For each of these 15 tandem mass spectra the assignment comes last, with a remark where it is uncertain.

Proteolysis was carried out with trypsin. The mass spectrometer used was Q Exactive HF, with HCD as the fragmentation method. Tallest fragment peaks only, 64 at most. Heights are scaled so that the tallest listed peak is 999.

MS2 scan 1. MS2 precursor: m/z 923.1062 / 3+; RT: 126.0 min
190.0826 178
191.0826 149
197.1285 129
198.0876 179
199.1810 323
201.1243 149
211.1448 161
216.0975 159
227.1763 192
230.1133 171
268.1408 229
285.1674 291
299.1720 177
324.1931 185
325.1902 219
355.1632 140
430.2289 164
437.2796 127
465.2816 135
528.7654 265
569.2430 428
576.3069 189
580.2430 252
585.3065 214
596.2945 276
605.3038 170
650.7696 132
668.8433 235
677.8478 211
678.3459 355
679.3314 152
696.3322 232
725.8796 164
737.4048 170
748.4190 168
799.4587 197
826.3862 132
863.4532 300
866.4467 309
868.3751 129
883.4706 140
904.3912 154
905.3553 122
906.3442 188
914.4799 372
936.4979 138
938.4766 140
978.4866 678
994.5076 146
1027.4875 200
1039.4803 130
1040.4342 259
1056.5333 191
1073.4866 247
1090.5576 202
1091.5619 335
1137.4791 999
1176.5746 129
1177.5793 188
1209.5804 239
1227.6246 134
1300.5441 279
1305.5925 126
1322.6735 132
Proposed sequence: QRPGQGLEW[+3.9949]IGQIYPGDGDTNYNGK (0.40)
Explained peaks: y6 696.3322 | y8 868.3751 | y10 1040.4342 | y11 1137.4791 | y11++ 569.2430 | y12 1300.5441 | y12++ 650.7696 | b2 285.1674 | b7 737.4048 | b8 866.4467 | b9 1056.5333 | b9++ 528.7654 | b10++ 585.3065 | b12++ 677.8478 | b2-NH3 268.1408 | b10-H2O++ 576.3069 | b11-NH3++ 605.3038 | b12-H2O++ 668.8433 | b13-NH3++ 725.8796 | b19-H2O++ 1027.4875 | TN-H2O internal 198.0876 | TN internal 216.0975 | QGL internal 299.1720

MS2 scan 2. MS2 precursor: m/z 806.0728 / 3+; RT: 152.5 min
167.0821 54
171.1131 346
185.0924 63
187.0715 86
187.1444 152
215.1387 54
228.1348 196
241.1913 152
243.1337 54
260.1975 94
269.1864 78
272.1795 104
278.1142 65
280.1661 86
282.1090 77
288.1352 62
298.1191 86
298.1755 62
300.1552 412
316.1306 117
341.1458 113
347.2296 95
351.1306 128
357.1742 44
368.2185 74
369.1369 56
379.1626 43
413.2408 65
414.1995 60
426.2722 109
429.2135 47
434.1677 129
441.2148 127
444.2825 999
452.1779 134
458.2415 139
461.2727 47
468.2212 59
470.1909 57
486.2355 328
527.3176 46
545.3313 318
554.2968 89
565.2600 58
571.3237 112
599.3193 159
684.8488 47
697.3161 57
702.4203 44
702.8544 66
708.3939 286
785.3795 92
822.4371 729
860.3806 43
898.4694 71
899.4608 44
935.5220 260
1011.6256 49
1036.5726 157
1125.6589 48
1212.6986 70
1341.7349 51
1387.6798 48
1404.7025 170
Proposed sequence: GLEWIGEINPD[-18.0106]SSTINYTPSLK (0.35); else GLEWIGEINPDS[-18.0106]STINYTPSLK (0.25); else GLEWIGEINPDSS[-18.0106]TINYTPSLK (0.25)
Explained peaks under the best match: y2 260.1975 | y3 347.2296 | y4 444.2825 | y5 545.3313 | y6 708.3939 | y7 822.4371 | y8 935.5220 | y9 1036.5726 | y13 1404.7025 | y13++ 702.8544 | b2 171.1131 | b3 300.1552 | b4 486.2355 | b5 599.3193 | b7 785.3795 | b8 898.4694 | y4-H2O 426.2722 | y5-H2O 527.3176 | y13-NH3 1387.6798 | b4-H2O 468.2212 | a4 458.2415 | a5 571.3237 | PS-H2O internal 167.0821 | PS internal 185.0924 | GE internal 187.0715 | TI-CO internal 187.1444 | TI internal 215.1387 | IN internal 228.1348 | LE internal 243.1337 | NY internal 278.1142 | PSL-H2O internal 280.1661 | PD[-18.0106]S internal 282.1090 | EW-CO internal 288.1352 | EW-H2O internal 298.1191 | PSL internal 298.1755 | EW internal 316.1306 | NYT internal 379.1626 | IGEI internal 413.2408 | GEIN internal 414.1995 | LEW internal 429.2135 | PD[-18.0106]SST internal 470.1909

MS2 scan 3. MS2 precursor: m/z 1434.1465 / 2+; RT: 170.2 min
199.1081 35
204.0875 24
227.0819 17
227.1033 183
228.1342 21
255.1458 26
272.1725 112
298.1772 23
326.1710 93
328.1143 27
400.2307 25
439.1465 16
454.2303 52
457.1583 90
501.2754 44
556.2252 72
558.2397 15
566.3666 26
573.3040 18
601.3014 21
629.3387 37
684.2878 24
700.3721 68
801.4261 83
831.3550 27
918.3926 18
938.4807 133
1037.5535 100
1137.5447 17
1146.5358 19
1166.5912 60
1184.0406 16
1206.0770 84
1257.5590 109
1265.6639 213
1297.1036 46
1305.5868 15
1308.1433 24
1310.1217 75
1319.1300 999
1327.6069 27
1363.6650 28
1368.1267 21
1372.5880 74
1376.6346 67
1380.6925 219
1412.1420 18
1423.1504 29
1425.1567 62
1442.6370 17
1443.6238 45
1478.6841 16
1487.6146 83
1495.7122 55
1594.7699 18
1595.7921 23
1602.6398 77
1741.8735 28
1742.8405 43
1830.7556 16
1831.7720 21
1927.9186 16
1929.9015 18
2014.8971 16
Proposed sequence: no reliable match

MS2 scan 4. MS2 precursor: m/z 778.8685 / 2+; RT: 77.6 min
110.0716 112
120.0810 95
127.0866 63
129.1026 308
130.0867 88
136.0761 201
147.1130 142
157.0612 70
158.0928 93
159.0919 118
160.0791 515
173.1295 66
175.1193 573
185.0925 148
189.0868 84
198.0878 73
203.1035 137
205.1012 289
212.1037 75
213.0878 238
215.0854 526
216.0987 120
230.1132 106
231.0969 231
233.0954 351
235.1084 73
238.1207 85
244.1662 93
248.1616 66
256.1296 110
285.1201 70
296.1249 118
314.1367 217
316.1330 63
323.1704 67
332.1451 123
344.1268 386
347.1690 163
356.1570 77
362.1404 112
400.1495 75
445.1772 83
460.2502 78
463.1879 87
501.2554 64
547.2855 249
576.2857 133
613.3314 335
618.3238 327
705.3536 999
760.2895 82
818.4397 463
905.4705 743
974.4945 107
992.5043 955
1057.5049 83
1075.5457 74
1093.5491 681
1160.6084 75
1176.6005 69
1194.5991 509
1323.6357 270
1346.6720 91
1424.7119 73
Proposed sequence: M[+15.9949]TQSTSSLSASLGDR (0.99)
Termini: one end was not made by the enzyme
Explained peaks: y1 175.1193 | y3 347.1690 | y4 460.2502 | y5 547.2855 | y6 618.3238 | y7 705.3536 | y8 818.4397 | y9 905.4705 | y10 992.5043 | y11 1093.5491 | y1-NH3 158.0928 | y10-H2O 974.4945 | y11-H2O 1075.5457 | b2-CH4SO 185.0925 | ST internal 189.0868 | QS-H2O internal 198.0878 | TQ-H2O internal 212.1037 | QS internal 216.0987 | TQ internal 230.1132

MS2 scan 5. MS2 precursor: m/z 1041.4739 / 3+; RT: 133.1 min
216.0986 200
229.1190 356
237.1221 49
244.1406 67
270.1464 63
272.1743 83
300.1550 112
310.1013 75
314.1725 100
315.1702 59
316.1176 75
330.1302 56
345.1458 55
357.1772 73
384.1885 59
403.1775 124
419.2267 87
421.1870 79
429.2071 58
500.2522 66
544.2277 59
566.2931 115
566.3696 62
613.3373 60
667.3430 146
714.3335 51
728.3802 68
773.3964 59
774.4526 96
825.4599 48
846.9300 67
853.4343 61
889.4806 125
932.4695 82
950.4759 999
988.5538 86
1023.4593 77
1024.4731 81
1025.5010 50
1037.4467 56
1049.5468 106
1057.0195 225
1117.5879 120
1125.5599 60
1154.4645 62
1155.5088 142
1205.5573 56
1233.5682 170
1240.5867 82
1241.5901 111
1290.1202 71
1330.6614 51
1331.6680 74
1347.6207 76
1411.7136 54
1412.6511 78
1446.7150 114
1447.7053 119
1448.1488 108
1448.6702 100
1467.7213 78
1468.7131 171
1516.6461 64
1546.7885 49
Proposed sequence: VEAEDLGVYYC[+305.0682]FQGSHVPRTFGGGTK (0.35)
Explained peaks: y5 419.2267 | y6 566.2931 | y7 667.3430 | y18++ 1155.5088 | y20++ 1233.5682 | y22++ 1347.6207 | b2 229.1190 | b3 300.1550 | b5 544.2277 | b7 714.3335 | y14-NH3 1411.7136 | GGT internal 216.0986 | AED internal 316.1176 | EAE internal 330.1302

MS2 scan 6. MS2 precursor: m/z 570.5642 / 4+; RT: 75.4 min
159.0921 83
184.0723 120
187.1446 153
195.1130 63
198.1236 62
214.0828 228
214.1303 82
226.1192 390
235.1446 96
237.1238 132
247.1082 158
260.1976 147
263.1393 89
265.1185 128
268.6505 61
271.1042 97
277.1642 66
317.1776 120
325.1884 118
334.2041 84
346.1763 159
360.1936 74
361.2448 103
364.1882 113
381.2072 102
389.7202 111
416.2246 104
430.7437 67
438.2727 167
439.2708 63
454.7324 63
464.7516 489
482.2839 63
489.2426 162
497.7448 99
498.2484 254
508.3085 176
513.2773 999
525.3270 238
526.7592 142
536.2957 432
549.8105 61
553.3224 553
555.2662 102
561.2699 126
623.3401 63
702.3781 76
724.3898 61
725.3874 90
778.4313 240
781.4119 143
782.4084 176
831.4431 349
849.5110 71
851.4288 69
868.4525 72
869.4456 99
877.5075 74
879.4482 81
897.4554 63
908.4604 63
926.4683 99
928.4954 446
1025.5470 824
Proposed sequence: GRPK[+43.0058]APQVYTIPPPKEQMAK (0.40)
Explained peaks: y7 831.4431 | y7++ 416.2246 | y8 928.4954 | y8++ 464.7516 | y9 1025.5470 | y9++ 513.2773 | b2 214.1303 | b4 482.2839 | b5 553.3224 | b5++ 277.1642 | b7 778.4313 | b7++ 389.7202 | b8 877.5075 | b10+++ 381.2072 | b5-NH3 536.2957 | b5-NH3++ 268.6505 | b6-NH3++ 317.1776 | b8-NH3++ 430.7437 | a5 525.3270 | a8 849.5110 | PP internal 195.1130 | PQ-CO internal 198.1236 | PQ internal 226.1192 | VY-CO internal 235.1446 | YT-CO internal 237.1238 | YT-H2O internal 247.1082 | VY internal 263.1393 | YT internal 265.1185 | PQV internal 325.1884 | VYT-H2O internal 346.1763 | VYT internal 364.1882

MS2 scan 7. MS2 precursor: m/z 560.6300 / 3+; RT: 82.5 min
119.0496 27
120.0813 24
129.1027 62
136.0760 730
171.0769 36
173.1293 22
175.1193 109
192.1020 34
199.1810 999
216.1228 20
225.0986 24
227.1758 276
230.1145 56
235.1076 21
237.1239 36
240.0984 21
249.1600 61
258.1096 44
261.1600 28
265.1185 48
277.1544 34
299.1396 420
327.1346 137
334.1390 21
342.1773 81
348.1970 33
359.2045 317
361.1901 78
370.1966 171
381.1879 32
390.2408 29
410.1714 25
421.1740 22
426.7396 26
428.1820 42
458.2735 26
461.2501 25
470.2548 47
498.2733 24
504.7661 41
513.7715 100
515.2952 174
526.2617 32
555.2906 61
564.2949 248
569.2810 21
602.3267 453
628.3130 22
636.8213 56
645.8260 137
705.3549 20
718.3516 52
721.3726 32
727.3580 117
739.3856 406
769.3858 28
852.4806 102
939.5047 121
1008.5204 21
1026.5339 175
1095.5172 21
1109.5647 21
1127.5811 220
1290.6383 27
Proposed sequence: LIYYTSSLHSGVPSR (0.99)
Termini: one end was not made by the enzyme
Explained peaks: y1 175.1193 | y3 359.2045 | y4 458.2735 | y5 515.2952 | y6 602.3267 | y7 739.3856 | y7++ 370.1966 | y8++ 426.7396 | y9 939.5047 | y9++ 470.2548 | y10 1026.5339 | y10++ 513.7715 | y11 1127.5811 | y11++ 564.2949 | y12 1290.6383 | y12++ 645.8260 | y13++ 727.3580 | b2 227.1758 | b3 390.2408 | y3-NH3 342.1773 | y5-NH3 498.2733 | y7-H2O 721.3726 | y7-H2O++ 361.1901 | y9-H2O++ 461.2501 | y10-H2O 1008.5204 | y10-H2O++ 504.7661 | y11-H2O 1109.5647 | y11-H2O++ 555.2906 | y12-H2O++ 636.8213 | y13-H2O++ 718.3516 | a2 199.1810 | HS internal 225.0986 | YT-CO internal 237.1239 | IY-CO internal 249.1600 | YT internal 265.1185 | IY internal 277.1544 | YY-CO internal 299.1396 | YY internal 327.1346 | HSGV internal 381.1879 | YYT-H2O internal 410.1714 | YYT internal 428.1820 | imm(Y) 136.0760

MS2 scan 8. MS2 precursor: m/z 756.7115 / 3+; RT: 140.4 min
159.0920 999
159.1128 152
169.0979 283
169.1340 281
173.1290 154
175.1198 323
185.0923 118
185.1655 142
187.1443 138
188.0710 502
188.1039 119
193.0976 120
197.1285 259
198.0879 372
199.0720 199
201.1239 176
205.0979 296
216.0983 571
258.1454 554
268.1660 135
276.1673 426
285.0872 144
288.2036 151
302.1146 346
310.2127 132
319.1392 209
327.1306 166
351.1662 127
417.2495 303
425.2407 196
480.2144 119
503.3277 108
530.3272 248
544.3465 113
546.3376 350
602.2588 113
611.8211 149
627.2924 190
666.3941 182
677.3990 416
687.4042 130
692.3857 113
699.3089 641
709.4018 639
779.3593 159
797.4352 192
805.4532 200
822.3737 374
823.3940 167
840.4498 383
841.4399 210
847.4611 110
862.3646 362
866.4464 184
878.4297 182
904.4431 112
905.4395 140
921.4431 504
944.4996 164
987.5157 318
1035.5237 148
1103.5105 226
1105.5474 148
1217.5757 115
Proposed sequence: QRPGQGLEWIGAIYPGD[-18.0106]GDTR (0.20); else QRPGQGLEWIGAIYPGDGD[-18.0106]TR (0.20)
Explained peaks under the best match: y1 175.1198 | y2 276.1673 | y6 602.2588 | y7 699.3089 | y8 862.3646 | y11 1103.5105 | b8 866.4464 | b11++ 611.8211 | y4-NH3++ 216.0983 | imm(W) 159.0920

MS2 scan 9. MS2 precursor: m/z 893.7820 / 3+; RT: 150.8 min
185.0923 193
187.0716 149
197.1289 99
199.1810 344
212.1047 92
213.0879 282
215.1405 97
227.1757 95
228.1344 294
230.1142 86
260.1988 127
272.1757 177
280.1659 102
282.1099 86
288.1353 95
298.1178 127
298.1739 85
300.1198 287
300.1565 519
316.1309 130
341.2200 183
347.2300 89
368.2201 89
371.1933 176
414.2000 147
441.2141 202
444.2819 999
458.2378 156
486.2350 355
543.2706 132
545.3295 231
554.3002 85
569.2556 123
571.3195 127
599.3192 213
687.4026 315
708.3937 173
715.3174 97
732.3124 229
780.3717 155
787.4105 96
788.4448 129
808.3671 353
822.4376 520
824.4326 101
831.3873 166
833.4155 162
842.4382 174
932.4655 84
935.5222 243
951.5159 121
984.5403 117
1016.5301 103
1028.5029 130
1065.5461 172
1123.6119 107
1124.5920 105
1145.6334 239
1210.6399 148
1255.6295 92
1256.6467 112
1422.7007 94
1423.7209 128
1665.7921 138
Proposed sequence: GLEWIGEINPN[+0.9840]SSTINYTPSLKDK selected as M+2 (0.80); else GLEWIGEINPNSSTIN[+0.9840]YTPSLKDK selected as M+2 (0.05)
Explained peaks under the best match: y6 687.4026 | y7 788.4448 | y8 951.5159 | y9 1065.5461 | y15++ 833.4155 | b3 300.1565 | b4 486.2350 | b5 599.3192 | a4 458.2378 | a5 571.3195

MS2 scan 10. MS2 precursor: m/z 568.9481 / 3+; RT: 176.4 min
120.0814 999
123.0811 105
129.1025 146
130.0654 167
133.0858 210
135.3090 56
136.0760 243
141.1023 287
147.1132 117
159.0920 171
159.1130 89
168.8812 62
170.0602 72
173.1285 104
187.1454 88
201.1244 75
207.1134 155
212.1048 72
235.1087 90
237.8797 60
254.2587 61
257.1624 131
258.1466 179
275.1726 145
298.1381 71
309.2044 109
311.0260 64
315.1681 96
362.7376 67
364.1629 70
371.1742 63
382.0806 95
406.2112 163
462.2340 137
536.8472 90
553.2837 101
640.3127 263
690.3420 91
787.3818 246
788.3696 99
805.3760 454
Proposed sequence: KE[+57.0215]FLDDLFSFMQK (0.40); else K[+57.0215]EFLDDLFSFMQK (0.35)
Explained peaks under the best match: y1 147.1132 | y2 275.1726 | y3 406.2112 | y4 553.2837 | y5 640.3127 | y6 787.3818 | b2 315.1681 | b3 462.2340 | b5 690.3420 | b6 805.3760 | y1-H2O 129.1025 | y2-H2O 257.1624 | y2-NH3 258.1466 | b2-NH3 298.1381 | FS-CO internal 207.1134 | FS internal 235.1087 | imm(F) 120.0814

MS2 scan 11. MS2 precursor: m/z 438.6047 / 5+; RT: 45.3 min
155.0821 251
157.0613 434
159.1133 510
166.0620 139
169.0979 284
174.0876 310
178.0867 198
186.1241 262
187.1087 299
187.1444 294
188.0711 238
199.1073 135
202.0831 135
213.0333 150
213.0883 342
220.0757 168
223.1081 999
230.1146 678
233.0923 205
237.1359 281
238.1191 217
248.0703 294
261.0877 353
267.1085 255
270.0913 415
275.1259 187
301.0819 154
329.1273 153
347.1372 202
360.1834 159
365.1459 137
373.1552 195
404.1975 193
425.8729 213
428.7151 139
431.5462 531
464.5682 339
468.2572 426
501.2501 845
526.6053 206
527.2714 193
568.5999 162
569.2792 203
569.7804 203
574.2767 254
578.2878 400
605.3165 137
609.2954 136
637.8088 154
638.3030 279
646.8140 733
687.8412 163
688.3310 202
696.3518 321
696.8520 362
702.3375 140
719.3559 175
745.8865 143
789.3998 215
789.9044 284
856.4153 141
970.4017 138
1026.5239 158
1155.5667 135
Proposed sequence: NSYSC[+57.0215]SVVHEGLHNHHT[-18.0106]TK (0.45); else NSYSC[+57.0215]SVVHEGLHNHHTT[-18.0106]K (0.45)
Explained peaks under the best match: y4 468.2572 | y5 605.3165 | y6 719.3559 | y6++ 360.1834 | y7 856.4153 | y7++ 428.7151 | y9 1026.5239 | y10 1155.5667 | y10++ 578.2878 | y11++ 646.8140 | y11+++ 431.5462 | y12++ 696.3518 | y12+++ 464.5682 | y13++ 745.8865 | y14++ 789.3998 | y14+++ 526.6053 | b2 202.0831 | b3 365.1459 | y6-NH3 702.3375 | y10-H2O++ 569.2792 | y10-NH3++ 569.7804 | y11-H2O++ 637.8088 | y11-NH3++ 638.3030 | y12-NH3++ 687.8412 | b3-H2O 347.1372 | a2 174.0876 | y12++ M+1 696.8520 | y14++ M+1 789.9044

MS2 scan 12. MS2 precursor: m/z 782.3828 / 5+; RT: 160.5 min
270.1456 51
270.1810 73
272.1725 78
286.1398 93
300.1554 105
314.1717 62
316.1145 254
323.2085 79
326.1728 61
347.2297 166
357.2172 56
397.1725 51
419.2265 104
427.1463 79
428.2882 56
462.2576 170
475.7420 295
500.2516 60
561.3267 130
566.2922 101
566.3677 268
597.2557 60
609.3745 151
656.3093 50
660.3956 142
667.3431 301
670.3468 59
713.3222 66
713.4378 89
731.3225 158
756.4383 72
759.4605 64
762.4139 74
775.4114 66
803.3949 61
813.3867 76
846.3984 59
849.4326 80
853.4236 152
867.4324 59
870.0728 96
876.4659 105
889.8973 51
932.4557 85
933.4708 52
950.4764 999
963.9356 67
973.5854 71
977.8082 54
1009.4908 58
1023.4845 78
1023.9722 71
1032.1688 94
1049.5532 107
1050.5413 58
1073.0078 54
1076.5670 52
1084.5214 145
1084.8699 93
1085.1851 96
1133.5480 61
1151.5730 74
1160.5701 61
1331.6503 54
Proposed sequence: DPIAKPSPPIN[-17.0265]PEAIDTTC[+57.0215]NSVELTWQPPRHDGGSK (0.25); else DPIAKPSPPINPEAIDTTC[+57.0215]N[-17.0265]SVELTWQPPRHDGGSK (0.05)
Explained peaks under the best match: y8 853.4236 | y9 950.4764 | y9++ 475.7420 | b3 326.1728 | b13++ 670.3468 | b15++ 762.4139 | AID internal 300.1554 | EAI internal 314.1717

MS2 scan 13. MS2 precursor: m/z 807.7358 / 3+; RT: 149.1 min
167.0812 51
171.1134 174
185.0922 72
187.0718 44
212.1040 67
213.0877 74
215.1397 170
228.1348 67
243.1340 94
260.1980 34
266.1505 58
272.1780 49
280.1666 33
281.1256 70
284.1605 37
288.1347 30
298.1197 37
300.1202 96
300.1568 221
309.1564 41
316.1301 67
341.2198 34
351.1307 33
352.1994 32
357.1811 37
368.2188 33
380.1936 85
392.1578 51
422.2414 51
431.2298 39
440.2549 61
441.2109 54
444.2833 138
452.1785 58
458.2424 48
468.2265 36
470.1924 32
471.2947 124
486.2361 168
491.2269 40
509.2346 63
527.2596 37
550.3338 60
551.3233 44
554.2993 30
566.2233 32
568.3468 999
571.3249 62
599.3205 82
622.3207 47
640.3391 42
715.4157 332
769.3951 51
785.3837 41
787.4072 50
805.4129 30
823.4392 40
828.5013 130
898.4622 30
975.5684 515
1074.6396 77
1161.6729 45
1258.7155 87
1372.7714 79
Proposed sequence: GLEWIGEINPDSSTINYSPSLK selected as M+1 (0.60); else GLEWIGEINPDSSTIN[+0.9840]YSPSLK (0.15); else GLEWIGEIN[+0.9840]PDSSTINYSPSLK (0.10)
Explained peaks under the best match: y2 260.1980 | y4 444.2833 | b2 171.1134 | b3 300.1568 | b4 486.2361 | b5 599.3205 | b7 785.3837 | b8 898.4622 | b4-H2O 468.2265 | a4 458.2424 | a5 571.3249

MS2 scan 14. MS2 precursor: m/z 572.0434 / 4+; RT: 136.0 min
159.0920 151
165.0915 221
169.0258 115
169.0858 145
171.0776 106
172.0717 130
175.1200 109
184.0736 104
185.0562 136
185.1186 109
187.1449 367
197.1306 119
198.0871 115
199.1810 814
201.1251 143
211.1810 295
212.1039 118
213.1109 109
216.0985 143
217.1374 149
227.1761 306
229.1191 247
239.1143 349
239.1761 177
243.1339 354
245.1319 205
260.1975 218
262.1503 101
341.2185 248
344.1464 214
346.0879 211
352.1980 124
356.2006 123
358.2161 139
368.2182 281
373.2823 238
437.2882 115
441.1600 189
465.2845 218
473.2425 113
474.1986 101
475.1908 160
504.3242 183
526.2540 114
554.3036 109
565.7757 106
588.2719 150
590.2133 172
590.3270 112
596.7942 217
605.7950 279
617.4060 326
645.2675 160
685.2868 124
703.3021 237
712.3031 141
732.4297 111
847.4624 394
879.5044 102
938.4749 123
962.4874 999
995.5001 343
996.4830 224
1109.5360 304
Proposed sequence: IITHPNFN[+0.9840]GNTLDN[+0.9840]DIMLIK (0.90); else IITHPN[+0.9840]FNGNTLDN[+0.9840]DIMLIK (0.10)
Explained peaks under the best match: y2 260.1975 | y3 373.2823 | y3++ 187.1449 | y4 504.3242 | y5 617.4060 | y6 732.4297 | y7 847.4624 | y8 962.4874 | b2 227.1761 | b4 465.2845 | b8 938.4749 | b9 995.5001 | b10 1109.5360 | b11++ 605.7950 | b11-H2O++ 596.7942 | a2 199.1810 | a4 437.2882 | GN internal 172.0717 | NT-H2O internal 198.0871 | LD-CO internal 201.1251 | PN internal 212.1039 | NT internal 216.0985 | IM-CO internal 217.1374 | LD internal 229.1191 | TH internal 239.1143 | IM internal 245.1319 | LDN[+0.9840] internal 344.1464 | DN[+0.9840]D internal 346.0879 | ITH internal 352.1980 | IML internal 358.2161 | DIML internal 473.2425 | PNFN[+0.9840] internal 474.1986 | N[+0.9840]DIM internal 475.1908 | PNFN[+0.9840]GN internal 645.2675

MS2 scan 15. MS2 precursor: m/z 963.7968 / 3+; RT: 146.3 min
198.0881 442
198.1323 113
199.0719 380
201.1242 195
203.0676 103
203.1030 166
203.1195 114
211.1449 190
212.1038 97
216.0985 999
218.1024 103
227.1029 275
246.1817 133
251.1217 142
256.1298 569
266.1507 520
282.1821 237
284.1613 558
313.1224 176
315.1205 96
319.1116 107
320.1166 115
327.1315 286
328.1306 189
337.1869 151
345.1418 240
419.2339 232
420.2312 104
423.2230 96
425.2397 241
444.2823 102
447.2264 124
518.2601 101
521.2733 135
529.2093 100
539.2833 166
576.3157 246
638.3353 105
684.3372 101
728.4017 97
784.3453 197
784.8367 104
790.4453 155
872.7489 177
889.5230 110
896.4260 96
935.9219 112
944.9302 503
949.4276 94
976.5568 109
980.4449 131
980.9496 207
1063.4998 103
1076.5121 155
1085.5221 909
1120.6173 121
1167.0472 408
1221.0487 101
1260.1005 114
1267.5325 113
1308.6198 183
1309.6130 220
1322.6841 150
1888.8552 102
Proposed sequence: TTAPSVYPLAPVC[+57.0215]GDTTGSSVTLGC[+57.0215]LVK and a potassium ion in place of a proton (+37.956 Da), position not fixed by the fragments (0.90)
Explained peaks: y2 246.1817 | y5 576.3157 | y7 790.4453 | y8 889.5230 | y9 976.5568 | y11 1120.6173 | y13 1322.6841 | y18 1888.8552 | y18++ 944.9302 | y19++ 980.4449 | y21++ 1085.5221 | y22++ 1167.0472 | y24++ 1260.1005 | y25++ 1308.6198 | y25+++ 872.7489 | b2 203.1030 | y18-H2O++ 935.9219 | y21-H2O++ 1076.5121 | b3-H2O 256.1298 | b6-H2O 539.2833 | PSV-H2O internal 266.1507 | PLA internal 282.1821 | PSV internal 284.1613 | PSVY internal 447.2264 | PLAPVC[+57.0215] internal 638.3353 | y19++ M+1 980.9496